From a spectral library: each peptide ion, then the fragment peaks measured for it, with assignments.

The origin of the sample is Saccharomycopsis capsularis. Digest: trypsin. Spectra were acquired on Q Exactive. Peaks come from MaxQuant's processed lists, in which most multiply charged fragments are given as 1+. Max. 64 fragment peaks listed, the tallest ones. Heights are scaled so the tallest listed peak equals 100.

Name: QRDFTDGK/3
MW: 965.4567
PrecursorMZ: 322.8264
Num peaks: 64
101.071 5 a1
101.107 4 Imm-K
102.128 4
103.054 4
110.071 4
112.050 3
112.086 6 Imm-R-NH3
120.080 100 Imm-F
122.071 46
129.102 85 y1-H2O
130.086 43 y1-NH3
133.076 14
136.075 5
139.086 3
140.069 5
141.101 7
143.117 12
147.112 42 y1
156.094 4
170.060 4
173.074 6
173.127 5
175.118 10
177.102 3
185.092 3
186.090 3
186.123 15 y2-H2O
187.107 8 y2-NH3
191.595 5 b3-H2O^2+
204.133 69 y2
207.112 2
209.091 4
210.608 3 y4^2+
228.170 2
235.106 4
237.618 6
240.017 5
240.144 5
242.618 10
244.165 6
246.180 11
251.622 10
258.027 6
268.139 20 b2-NH3
282.028 13
285.166 6 b2
300.038 7
311.181 21
319.161 22 y3
328.208 5
361.178 2
366.139 8
383.165 77 b3-NH3
400.192 17 b3
416.284 6
420.209 5 y4
474.225 5
502.238 15
519.269 3
530.232 13 b4-NH3
533.290 3
547.252 4
728.301 6
746.299 12
Est. probability: 0.99

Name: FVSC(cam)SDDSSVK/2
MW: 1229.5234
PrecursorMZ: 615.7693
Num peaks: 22
105.066 5
120.081 100 Imm-F
120.089 3
129.103 3 y1-H2O
147.113 8 y1
173.127 3
207.045 3
219.148 77 a2
244.092 6
247.144 17 b2
248.069 7 internal-SC(cam)
256.130 12
289.110 48
333.215 3 y3
351.031 7
420.244 7 y4
502.117 4
546.801 3
650.282 4
690.129 6
737.322 11 y7
984.383 45 y9
Est. probability: 0.99

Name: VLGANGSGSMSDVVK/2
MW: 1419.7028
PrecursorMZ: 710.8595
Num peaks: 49
101.071 7 internal-GA-CO
110.071 6
129.066 10 internal-GA
129.102 15 y1-H2O
130.086 16 y1-NH3
133.060 9
136.076 8
143.083 3
147.113 29 y1
169.097 8
171.112 10 internal-LG
173.127 4
185.164 100 a2
186.087 3 internal-AN
194.392 3
207.148 3
213.159 46 b2
226.082 5
239.175 4
242.150 5 internal-LGA
243.110 9
244.093 9
246.180 8 y2
265.154 3
266.367 3
270.181 45 b3
313.222 9
332.609 3
345.248 7 y3
358.132 4
370.136 3
410.239 6
460.276 3 y4
547.304 9 y5
652.813 6 y14-NH3^2+
678.355 5 y6
679.347 3
699.655 3
765.373 6 y7
822.397 32 y8
895.914 4
909.426 8 y9
926.477 3
966.449 28 y10
1045.457 4
1080.481 14 y11
1208.537 25 y13
1289.585 4
1462.808 3
Est. probability: 0.99